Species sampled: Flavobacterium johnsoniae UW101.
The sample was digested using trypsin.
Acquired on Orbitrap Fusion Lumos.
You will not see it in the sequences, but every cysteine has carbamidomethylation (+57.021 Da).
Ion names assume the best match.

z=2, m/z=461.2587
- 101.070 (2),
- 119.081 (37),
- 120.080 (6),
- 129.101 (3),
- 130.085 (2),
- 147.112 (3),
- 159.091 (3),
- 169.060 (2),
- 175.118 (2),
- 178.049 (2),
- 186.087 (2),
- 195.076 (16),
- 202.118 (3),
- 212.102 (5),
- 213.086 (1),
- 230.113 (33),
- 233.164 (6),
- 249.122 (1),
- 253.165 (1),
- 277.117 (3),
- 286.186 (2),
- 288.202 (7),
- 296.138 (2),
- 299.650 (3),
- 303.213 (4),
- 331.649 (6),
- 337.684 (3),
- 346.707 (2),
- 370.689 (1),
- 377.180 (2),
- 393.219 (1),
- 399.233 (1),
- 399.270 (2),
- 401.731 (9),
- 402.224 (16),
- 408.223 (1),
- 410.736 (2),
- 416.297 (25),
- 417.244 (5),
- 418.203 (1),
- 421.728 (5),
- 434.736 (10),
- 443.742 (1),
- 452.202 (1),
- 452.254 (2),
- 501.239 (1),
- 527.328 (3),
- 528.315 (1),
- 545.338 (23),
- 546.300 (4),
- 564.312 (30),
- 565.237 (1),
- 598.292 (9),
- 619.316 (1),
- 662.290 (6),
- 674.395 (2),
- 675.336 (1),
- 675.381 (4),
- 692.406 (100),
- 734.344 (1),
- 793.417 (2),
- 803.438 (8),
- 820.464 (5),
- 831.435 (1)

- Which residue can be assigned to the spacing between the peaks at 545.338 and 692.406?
  Here the gap is 147.068, a match for phenylalanine (F) with its residue mass of 147.068.

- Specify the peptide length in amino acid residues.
  Residues: 7.

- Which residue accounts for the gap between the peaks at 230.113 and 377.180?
  For a gap of 147.067, the match is phenylalanine (F), with residue mass 147.068.

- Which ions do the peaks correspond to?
  147.112 y1 +K, 303.213 y2 +R, 416.297 y3 +L, 545.338 y4 +E, 692.406 y5 +F, 346.707 y5²⁺, 820.464 y6 +Q, 410.736 y6²⁺, 230.113 b2 +TQ, 377.180 b3 +F, 129.101 y1-H2O, 130.085 y1-NH3, 286.186 y2-NH3, 399.270 y3-NH3, 527.328 y4-H2O, 528.315 y4-NH3, 674.395 y5-H2O, 675.381 y5-NH3, 803.438 y6-NH3, 401.731 y6-H2O²⁺, 402.224 y6-NH3²⁺, 212.102 b2-H2O, 213.086 b2-NH3, 202.118 a2, 452.254 precursor-H2O²⁺, 249.122 int. FE-CO, 277.117 int. FE, 399.233 int. ELR, 546.300 int. FELR, 101.070 Imm-Q, 120.080 Imm-F

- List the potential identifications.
  TQFELRK (99%)

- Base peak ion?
  For m/z 692.406, the assignment is y5: the last 5 residues (FELRK), charge 1+.

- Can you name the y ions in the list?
  y1, y2, y3, y4, y5 and y6.

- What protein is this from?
  DNA gyrase subunit A (gyrA, A5FGR8), residues 363 to 369.

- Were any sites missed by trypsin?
  1, located after R6.